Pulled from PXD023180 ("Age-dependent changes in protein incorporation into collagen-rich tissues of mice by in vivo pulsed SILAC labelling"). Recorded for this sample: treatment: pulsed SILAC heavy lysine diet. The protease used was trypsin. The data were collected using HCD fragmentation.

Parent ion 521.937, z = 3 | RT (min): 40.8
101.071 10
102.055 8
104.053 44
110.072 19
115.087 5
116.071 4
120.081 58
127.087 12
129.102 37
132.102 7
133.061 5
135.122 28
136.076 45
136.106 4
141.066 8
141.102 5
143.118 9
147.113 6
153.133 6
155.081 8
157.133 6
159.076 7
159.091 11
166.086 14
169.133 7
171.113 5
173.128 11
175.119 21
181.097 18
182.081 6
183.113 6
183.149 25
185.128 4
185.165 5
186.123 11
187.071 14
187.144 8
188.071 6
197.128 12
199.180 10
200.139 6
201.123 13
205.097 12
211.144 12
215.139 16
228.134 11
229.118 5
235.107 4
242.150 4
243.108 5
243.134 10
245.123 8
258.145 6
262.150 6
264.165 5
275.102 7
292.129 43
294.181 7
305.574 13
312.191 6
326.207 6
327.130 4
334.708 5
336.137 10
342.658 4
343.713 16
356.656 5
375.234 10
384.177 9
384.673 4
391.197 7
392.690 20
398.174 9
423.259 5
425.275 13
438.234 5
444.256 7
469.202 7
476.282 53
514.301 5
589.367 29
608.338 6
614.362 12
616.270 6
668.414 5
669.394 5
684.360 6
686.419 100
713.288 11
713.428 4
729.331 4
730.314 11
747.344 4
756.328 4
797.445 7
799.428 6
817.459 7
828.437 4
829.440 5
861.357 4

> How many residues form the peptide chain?
Its length is 14 residues.

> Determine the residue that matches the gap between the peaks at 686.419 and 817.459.
gap=131.040; residue=methionine (M); residue mass=131.040

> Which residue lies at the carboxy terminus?
Arginine [R].

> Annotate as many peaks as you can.
y6 (686.419) | immonium F (120.081) | y4 (476.282) | immonium M (104.053) | y5 (589.367) | y1 (175.119) | y6++ (343.713) | int(PLTI) (425.275) | b7-NH3 (730.314) | a1 (101.071) | y3 (375.234) | y2-NH3 (245.123) | int(PLT-H2O) (294.181) | int(KDF) (391.197) | b5-NH3 (469.202) | y7 (817.459) | int(PLT) (312.191) | y2 (262.150) | b6-NH3 (616.270) | y6-NH3 (669.394) | y6-H2O (668.414) | y6-H2O++ (334.708) | b3 (243.108) | b5-NH3++ (235.107) | b7 (747.344) | b8-NH3 (861.357) | b7-H2O (729.331)

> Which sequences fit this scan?
  QGGKDFNMPLTISR - very high, 99%

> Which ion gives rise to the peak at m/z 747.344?
That peak, m/z 747.344, is b7: the first 7 residues (QGGKDFN), charge 1+.

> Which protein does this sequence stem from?
LIM domain-binding protein 3 (Ldb3, Q9JKS4), residues 18 to 31.

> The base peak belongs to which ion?
m/z 686.419, ion y6, the last 6 residues (PLTISR), charge 1+.